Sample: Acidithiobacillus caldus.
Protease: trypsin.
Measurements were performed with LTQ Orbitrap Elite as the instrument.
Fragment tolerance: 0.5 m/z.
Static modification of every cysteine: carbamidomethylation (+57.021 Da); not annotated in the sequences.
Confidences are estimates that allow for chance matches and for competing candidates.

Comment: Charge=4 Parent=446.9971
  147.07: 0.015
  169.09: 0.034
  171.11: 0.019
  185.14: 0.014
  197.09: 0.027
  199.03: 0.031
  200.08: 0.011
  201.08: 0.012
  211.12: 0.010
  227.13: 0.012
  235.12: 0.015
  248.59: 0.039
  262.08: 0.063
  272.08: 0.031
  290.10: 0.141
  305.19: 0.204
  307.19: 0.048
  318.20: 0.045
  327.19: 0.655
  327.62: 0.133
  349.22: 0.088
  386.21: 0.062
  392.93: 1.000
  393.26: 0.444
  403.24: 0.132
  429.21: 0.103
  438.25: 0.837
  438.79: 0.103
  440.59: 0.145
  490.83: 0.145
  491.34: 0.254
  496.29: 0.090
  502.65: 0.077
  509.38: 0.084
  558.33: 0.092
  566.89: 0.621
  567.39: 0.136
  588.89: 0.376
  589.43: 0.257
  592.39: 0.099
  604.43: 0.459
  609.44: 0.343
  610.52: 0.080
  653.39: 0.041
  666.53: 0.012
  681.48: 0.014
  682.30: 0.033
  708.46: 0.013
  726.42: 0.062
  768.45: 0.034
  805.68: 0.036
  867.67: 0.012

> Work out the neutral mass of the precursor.
1783.959 Da, from (m/z − 1.00728) × 4.

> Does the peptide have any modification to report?
Negative.

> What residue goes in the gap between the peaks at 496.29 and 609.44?
The gap is 113.15, which matches leucine or isoleucine (L/I), residue mass 113.08.

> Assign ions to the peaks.
653.39: y7, 327.19: y7++, 768.45: y8 +D, 290.10: y9+++ +V, 490.83: y10++ +I, 588.89: y12++ +PV, 392.93: y12+++, 496.29: b4, 248.59: b4++, 609.44: b5 +L, 305.19: b5++, 805.68: b7 +PV, 403.24: b7++, 509.38: b9++ +IV, 566.89: b10++ +D, 592.39: b5-NH3, 610.52: b5 13C

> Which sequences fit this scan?
KETHLPVIVDPSHAGGK, confident, 99%

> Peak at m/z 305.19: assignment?
The ion b5++ gives the peak at m/z 305.19; it corresponds to the first 5 residues (KETHL), charge 2+.